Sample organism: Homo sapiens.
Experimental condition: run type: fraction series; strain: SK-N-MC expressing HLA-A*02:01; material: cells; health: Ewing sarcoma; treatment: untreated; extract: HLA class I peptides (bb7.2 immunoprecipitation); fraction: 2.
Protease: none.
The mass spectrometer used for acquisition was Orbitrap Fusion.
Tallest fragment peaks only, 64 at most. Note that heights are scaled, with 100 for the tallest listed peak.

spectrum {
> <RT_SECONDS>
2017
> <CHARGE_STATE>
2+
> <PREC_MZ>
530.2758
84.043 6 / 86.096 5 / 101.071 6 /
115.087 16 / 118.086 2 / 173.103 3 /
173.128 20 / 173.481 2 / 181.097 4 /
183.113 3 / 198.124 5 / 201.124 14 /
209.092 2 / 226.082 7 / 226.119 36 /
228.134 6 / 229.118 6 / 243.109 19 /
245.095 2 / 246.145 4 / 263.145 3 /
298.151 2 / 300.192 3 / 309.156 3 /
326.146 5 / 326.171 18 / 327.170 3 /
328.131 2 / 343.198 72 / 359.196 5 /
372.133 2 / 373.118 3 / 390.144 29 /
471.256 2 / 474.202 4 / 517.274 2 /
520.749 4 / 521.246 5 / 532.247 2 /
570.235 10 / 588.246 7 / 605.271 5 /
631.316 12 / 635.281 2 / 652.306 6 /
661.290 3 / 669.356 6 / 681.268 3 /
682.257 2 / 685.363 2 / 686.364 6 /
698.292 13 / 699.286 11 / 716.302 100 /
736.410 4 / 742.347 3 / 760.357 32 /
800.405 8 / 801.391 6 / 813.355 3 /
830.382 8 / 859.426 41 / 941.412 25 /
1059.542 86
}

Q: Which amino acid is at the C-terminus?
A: That is valine (V).

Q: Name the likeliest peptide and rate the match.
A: SLVENNERV
Assignment confidence: very strong, 99%

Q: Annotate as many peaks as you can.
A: 118.086 (y1), 517.274 (y4), 631.316 (y5), 760.357 (y6), 859.426 (y7), 201.124 (b2), 300.192 (b3), 742.347 (y6-H2O), 183.113 (b2-H2O), 173.128 (a2), 1059.542 (p), 84.043 (immonium E-H2O), 86.096 (immonium L/I)
Likely also present: NQM[+15.9949]PTQPQV (2+), giving 243.109 (b2), 246.145 (y2), 343.198 (y3), 390.144 (b3), 471.256 (y4), 588.246 (b5), 669.356 (y6), 716.302 (b6), 813.355 (b7), 941.412 (b8)